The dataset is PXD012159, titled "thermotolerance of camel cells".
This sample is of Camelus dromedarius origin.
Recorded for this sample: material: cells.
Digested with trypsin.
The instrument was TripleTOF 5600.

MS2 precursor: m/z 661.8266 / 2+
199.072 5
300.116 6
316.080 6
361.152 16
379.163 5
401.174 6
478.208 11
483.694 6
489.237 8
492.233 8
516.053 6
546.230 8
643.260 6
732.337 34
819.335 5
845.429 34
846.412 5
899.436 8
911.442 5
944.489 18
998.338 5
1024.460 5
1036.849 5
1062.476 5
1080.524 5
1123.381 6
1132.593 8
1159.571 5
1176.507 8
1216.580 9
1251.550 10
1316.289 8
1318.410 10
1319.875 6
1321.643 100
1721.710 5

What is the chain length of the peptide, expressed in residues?
12 residues in total.

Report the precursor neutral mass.
Evaluating 2 × (m/z − 1.00728) gives 1321.639 Da.

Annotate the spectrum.
ion	m/z
y4	489.24
y7 +ADG	732.34
y8 +L	845.43
y9 +V	944.49
y11 +SQ	1159.57
b3 +YSQ	379.16
b4 +V	478.21
b10	1062.48
b11 +N	1176.51
b3-H2O	361.15

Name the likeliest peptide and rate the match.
{"YSQVLADGLDNK": "very high, 99%"}